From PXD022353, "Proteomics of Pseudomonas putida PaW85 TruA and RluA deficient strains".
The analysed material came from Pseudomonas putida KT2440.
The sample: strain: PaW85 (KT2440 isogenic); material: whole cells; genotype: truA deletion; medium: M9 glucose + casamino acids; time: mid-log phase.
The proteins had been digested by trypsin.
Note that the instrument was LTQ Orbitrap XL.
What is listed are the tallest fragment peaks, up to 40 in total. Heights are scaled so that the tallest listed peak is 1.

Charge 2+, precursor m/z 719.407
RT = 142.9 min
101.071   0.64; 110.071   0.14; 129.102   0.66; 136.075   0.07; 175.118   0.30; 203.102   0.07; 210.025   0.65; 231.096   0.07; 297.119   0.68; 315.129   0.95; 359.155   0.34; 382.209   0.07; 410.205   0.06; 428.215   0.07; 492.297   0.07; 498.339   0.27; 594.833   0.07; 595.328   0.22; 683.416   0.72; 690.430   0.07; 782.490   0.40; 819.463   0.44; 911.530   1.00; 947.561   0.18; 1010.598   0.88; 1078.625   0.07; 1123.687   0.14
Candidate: EGQIVEVGQPLLR
Probability correct: 0.99
Competing matches: n/a
Formula: C63H108N18O20
Calculated monoisotopic mass: 1436.7987 Da
Backbone bonds with an ion: 7 of 12
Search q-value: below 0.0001
Source protein: Membrane fusion protein (MFP) family protein (PP_0166, Q88RG4)
Species: Pseudomonas putida
Neutral mass: 1436.799 Da
Order taken from the database: E1-Q3, G8-Q9, P10-L12
Ions assigned:
* 101.071 = imm Q
* 175.118 = y(1)
* 297.119 = b(3)-H2O
* 315.129 = b(3)
* 382.209 = int. VGQP
* 410.205 = b(4)-H2O
* 428.215 = b(4)
* 498.339 = y(4)
* 683.416 = y(6)
* 782.490 = y(7)
* 911.530 = y(8)
* 1010.598 = y(9)
* 1123.687 = y(10)